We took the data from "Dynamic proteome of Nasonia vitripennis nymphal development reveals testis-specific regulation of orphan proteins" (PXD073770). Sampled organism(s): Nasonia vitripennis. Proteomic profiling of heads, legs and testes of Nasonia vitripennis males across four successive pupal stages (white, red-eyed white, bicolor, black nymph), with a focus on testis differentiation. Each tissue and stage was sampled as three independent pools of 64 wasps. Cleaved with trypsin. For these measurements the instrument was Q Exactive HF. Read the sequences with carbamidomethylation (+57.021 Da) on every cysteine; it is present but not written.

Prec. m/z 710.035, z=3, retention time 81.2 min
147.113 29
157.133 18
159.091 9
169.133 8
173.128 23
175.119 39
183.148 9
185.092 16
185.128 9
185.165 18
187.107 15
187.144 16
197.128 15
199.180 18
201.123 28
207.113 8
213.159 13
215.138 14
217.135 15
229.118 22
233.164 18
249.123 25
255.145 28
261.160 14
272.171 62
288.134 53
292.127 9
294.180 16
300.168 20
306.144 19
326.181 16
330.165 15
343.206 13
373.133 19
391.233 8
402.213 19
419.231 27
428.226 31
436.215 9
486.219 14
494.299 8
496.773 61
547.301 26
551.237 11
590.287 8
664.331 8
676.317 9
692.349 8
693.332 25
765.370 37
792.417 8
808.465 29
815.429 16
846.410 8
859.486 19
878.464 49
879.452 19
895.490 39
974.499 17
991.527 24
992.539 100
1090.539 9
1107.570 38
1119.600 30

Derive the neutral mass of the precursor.
With 1.00728 as the proton mass, (m/z − 1.00728) × 3 = 2127.083 Da.

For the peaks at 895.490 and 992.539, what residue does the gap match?
The distance between the peaks is 97.049, which fits the residue mass of proline (P), 97.053.

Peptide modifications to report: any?
No.

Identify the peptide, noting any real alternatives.
GTFLVDSSTIDPSVSQTVFK (0.99)

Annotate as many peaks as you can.
147.113 y1
294.180 y2
197.128 y3^2
494.299 y4
808.465 y7
895.490 y8
992.539 y9
496.773 y9^2
1107.570 y10
306.144 b3
419.231 b4
692.349 y6-NH3
878.464 y8-NH3
1090.539 y10-NH3
288.134 b3-H2O
391.233 a4
330.165 int TID

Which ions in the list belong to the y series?
y1, y2, y3, y4, y7, y8, y9 and y10.

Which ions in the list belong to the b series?
b3 and b4.

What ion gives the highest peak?
m/z 992.539 corresponds to y9, i.e. the last 9 residues (PSVSQTVFK), charge 1+.

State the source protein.
3-hydroxyisobutyrate dehydrogenase (A0A7M7QHM4), residues 111 to 130 (not unique: other genes encoding it, 1).